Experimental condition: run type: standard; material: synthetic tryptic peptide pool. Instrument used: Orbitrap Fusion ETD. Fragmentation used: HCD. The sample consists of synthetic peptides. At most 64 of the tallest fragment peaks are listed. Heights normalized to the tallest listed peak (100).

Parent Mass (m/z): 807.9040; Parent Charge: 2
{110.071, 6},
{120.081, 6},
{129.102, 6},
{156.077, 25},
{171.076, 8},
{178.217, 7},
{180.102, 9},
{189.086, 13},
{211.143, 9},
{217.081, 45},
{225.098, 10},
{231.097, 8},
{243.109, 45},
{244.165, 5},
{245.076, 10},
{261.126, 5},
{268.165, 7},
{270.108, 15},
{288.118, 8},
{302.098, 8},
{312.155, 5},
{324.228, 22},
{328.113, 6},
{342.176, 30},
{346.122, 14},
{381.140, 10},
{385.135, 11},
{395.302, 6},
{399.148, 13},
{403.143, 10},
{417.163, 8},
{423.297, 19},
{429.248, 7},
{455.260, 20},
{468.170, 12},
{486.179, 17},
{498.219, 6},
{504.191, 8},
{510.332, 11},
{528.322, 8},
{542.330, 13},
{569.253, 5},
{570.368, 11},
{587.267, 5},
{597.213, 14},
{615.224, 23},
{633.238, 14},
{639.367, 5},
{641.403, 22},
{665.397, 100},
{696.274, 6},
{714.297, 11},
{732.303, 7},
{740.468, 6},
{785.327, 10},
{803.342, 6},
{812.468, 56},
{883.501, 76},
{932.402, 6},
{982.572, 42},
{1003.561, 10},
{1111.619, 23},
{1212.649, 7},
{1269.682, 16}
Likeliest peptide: TDEGTEVAFPLLVSH
Certainty: 99%
Modifications: none | Theoretical neutral mass: 1613.7937 Da | Precursor error: -0.2 ppm | Explained intensity: 79% | Cleavages seen: 12 of 14 | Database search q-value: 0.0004 | Precursor neutral mass: 1613.793 Da | Residues the ladder does not order: T1-D2, P10-L11
Annotated peaks: 110.071 -> H immonium; 120.081 -> F immonium; 156.077 -> y1; 189.086 -> a2; 211.143 -> internal PL; 217.081 -> b2; 225.098 -> y2-H2O; 231.097 -> internal TE; 243.109 -> y2; 245.076 -> internal DE; 270.108 -> internal EGT-H2O; 288.118 -> internal EGT; 302.098 -> internal DEG; 324.228 -> internal PLL; 328.113 -> b3-H2O; 342.176 -> y3; 346.122 -> b3; 385.135 -> b4-H2O; 403.143 -> b4; 417.163 -> internal EGTE; 423.297 -> internal PLLV; 429.248 -> internal AFPL; 455.260 -> y4; 486.179 -> b5-H2O; 504.191 -> b5; 510.332 -> internal PLLVS; 615.224 -> b6-H2O; 633.238 -> b6; 665.397 -> y6; 714.297 -> b7-H2O; 732.303 -> b7; 785.327 -> b8-H2O; 803.342 -> b8; 812.468 -> y7; 883.501 -> y8; 932.402 -> b9-H2O; 982.572 -> y9; 1111.619 -> y10; 1212.649 -> y11; 1269.682 -> y12